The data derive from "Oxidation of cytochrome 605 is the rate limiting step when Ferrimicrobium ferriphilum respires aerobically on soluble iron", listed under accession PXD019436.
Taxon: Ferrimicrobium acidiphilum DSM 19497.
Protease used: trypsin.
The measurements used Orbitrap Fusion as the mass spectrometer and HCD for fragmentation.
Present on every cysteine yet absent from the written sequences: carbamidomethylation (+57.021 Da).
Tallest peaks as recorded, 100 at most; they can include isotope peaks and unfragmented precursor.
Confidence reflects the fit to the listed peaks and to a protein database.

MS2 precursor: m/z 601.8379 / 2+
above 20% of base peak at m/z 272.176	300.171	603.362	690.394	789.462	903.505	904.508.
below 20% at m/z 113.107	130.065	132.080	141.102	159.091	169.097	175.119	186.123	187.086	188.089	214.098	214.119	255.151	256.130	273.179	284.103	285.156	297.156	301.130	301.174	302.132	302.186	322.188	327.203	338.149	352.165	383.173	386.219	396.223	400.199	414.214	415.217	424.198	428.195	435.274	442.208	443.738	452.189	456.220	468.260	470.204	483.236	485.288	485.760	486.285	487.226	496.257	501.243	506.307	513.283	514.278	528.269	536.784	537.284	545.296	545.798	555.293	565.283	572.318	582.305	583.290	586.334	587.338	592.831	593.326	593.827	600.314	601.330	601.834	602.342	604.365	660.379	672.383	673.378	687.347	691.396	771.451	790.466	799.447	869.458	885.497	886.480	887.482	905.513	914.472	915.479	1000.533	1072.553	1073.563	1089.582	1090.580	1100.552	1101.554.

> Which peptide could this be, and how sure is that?
LWNVSPALFR
Confidence: 99%
Runners-up: nothing close

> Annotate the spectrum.
- 903.505: y8
- 690.394: y6
- 904.508: y8 isotope
- 789.462: y7
- 300.171: b2
- 272.176: a2
- 414.214: b3
- 141.102: int(PA-CO)
- 691.396: y6 isotope
- 790.466: y7 isotope
- 886.480: y8-NH3
- 536.784: y9-NH3++
- 301.130: int(WN)
- 513.283: b4
- 1089.582: y9
- 485.288: a4
- 159.091: W immonium
- 186.123: int(NV-CO)
- 415.217: b3 isotope
- 400.199: int(WNV)
- 545.296: y9++
- 301.174: b2 isotope
- 593.326: p-NH3++
- 1072.553: y9-NH3
- 887.482: y8-NH3 isotope
- 214.119: int(NV)
- 537.284: y9-NH3++ isotope
- 322.188: y2
- 175.119: y1
- 273.179: a2 isotope
- 1090.580: y9 isotope
- 586.334: y5-NH3
- 583.290: b5-NH3
- 386.219: a3
- 545.798: y9++ isotope
- 1073.563: y9-NH3 isotope
- 593.827: p-NH3++ isotope
- 506.307: y4
- 582.305: b5-H2O
- 435.274: y3
- 601.834: p++
- 672.383: y6-H2O
- 302.132: int(WN) isotope
- 302.186: y5++
- 885.497: y8-H2O
- 905.513: y8 2nd isotope
- 169.097: int(PA)
- 771.451: y7-H2O
- 592.831: p-H2O++
- 496.257: b4-NH3
- 256.130: int(SPA)
- 587.338: y5-NH3 isotope
- 443.738: y8-NH3++

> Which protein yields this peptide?
Heme A synthase (ctaA2, A0A0D8FQR8), residues 11 to 20.

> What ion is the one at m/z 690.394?
Ion y6 is the peak at m/z 690.394: the last 6 residues (SPALFR), charge 1+.

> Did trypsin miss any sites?
Zero.